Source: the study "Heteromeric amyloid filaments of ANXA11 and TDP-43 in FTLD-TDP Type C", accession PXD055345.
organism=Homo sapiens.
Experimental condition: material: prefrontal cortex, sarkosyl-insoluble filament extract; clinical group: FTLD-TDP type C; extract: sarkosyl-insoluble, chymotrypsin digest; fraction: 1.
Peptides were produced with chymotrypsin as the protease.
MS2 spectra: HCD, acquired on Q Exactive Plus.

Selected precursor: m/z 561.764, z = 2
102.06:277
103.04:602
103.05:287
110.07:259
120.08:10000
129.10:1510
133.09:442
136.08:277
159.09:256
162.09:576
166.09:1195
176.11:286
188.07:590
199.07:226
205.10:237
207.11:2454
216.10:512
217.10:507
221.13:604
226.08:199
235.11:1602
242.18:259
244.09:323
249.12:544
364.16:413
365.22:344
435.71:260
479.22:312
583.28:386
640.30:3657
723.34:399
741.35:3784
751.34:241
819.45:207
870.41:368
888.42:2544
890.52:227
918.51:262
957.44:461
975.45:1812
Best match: FSFTGSRSSF
Estimated confidence: very high
Mods: none | Monoisotopic mass: 1121.5142 Da | Share of listed intensity explained: 79% | Cleavages seen: 7 of 9 | Organism: Homo sapiens | Neutral mass: 1121.513 Da | Peptide ends: one end was not made by the enzyme | Order not fixed by the main ion series: S6-S8
What each peak is:
102.06:277 ?
103.04:602 ?
103.05:287 ?
110.07:259 ?
120.08:10000 imm. F
129.10:1510 ?
133.09:442 ?
136.08:277 ?
159.09:256 ?
162.09:576 ?
166.09:1195 y1
176.11:286 ?
188.07:590 ?
199.07:226 ?
205.10:237 ?
207.11:2454 a2
216.10:512 ?
217.10:507 b2-H2O
221.13:604 internal FT-CO
226.08:199 ?
235.11:1602 b2
242.18:259 ?
244.09:323 ?
249.12:544 internal FT
364.16:413 b3-H2O
365.22:344 ?
435.71:260 b8²⁺
479.22:312 b9²⁺
583.28:386 y5
640.30:3657 y6
723.34:399 y7-H2O
741.35:3784 y7
751.34:241 ?
819.45:207 ?
870.41:368 b8
888.42:2544 y8
890.52:227 ?
918.51:262 ?
957.44:461 b9
975.45:1812 y9